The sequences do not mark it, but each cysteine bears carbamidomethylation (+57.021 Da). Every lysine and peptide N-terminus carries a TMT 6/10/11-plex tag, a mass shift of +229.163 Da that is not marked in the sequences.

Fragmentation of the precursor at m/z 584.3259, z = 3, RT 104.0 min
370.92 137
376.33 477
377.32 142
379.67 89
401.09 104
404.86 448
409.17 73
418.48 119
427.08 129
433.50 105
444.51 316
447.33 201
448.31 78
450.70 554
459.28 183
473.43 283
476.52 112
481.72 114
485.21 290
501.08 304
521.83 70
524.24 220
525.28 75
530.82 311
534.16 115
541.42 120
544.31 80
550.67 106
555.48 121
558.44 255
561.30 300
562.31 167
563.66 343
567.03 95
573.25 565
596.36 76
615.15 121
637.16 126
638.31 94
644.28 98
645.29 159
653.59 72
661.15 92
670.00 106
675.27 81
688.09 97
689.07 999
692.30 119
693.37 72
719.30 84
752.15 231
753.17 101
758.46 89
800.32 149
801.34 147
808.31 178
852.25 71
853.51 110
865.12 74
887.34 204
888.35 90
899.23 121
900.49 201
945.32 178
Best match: TELLNVCMNAK, probability 99%
PTMs: only the fixed ones | Calculated monoisotopic mass: 1749.9523 Da | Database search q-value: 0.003
Fragment ions: y1 at 376.33, y1 isotope at 377.32, y2 at 447.33, y2 isotope at 448.31, b6++ at 450.70, y6++ at 476.52, y3-NH3 at 544.31, y3 at 561.30, b3 at 573.25, y4 at 692.30, b5 at 800.32, y5 at 852.25

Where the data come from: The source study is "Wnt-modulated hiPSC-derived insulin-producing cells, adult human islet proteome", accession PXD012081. Taxon: Homo sapiens. Cleaved with trypsin. Spectra were acquired by CID fragmentation; the instrument was Orbitrap Fusion. MS2 resolution: low (0.5 m/z tolerance).